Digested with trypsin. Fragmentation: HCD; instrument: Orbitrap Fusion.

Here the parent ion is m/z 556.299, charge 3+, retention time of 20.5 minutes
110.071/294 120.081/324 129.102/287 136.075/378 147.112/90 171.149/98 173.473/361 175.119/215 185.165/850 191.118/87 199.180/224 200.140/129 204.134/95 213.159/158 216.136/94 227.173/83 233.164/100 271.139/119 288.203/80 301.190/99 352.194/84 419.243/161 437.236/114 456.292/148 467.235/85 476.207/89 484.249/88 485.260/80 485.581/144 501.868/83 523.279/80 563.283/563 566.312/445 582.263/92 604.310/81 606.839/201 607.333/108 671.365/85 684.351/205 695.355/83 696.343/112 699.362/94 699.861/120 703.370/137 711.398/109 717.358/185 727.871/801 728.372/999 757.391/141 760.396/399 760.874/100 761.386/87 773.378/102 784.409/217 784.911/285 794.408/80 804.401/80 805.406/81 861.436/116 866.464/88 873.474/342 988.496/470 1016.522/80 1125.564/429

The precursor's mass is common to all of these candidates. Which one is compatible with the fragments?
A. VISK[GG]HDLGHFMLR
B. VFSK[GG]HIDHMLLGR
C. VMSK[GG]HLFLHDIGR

Pick A, VISK[GG]HDLGHFMLR. Per candidate, the matched b and y ions number 16 for A, 2 for B and 2 for C.

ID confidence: 0.99
Marked peaks:
- 110.071: immonium H
- 120.081: immonium F
- 175.119: y1
- 185.165: a2
- 213.159: b2
- 288.203: y2
- 419.243: y3
- 437.236: y7²⁺
- 467.235: internal SK[GG]H
- 485.581: y11³⁺
- 523.279: y12³⁺
- 563.283: y9²⁺
- 566.312: y4
- 582.263: internal SK[GG]HD
- 684.351: y10²⁺
- 703.370: y5
- 727.871: y11²⁺
- 728.372: y11²⁺ 13C
- 760.396: y6
- 784.409: y12²⁺
- 784.911: y12²⁺ 13C
- 794.408: b6
- 873.474: y7
- 988.496: y8
- 1125.564: y9